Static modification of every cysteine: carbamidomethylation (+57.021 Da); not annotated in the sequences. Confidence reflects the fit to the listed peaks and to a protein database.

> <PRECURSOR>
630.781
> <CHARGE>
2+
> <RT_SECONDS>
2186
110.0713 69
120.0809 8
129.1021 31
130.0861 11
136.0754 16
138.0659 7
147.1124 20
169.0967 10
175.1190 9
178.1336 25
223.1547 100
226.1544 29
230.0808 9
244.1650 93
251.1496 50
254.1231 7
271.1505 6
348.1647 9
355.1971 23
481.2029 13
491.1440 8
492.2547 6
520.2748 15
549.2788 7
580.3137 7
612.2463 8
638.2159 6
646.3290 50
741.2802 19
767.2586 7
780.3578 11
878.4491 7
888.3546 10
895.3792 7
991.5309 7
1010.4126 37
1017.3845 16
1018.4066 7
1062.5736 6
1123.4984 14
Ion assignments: imm. H (110.07); imm. F (120.08); y1-H2O (129.10); y1-NH3 (130.09); y1 (147.11); a2 (223.15); y2-H2O (226.15); y2 (244.17); b2 (251.15); b3-H2O (348.16); y3-H2O (355.20); b4 (481.20); internal DDME (491.14); y4 (520.27); b5 (612.25); b6 (741.28); y6 (780.36); b7 (888.35); y7 (895.38); y8 (1010.41); y9 (1123.50)
Hits:
#1 HIDDMEFEPK 99%
Elemental formula: C55H81N13O19S
Monoisotopic mass: 1259.5492 Da
Explained intensity: 73%
Organism: Homo sapiens
Stretches of unproven order: none

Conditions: Sample from Homo sapiens. Precursors were fragmented using HCD.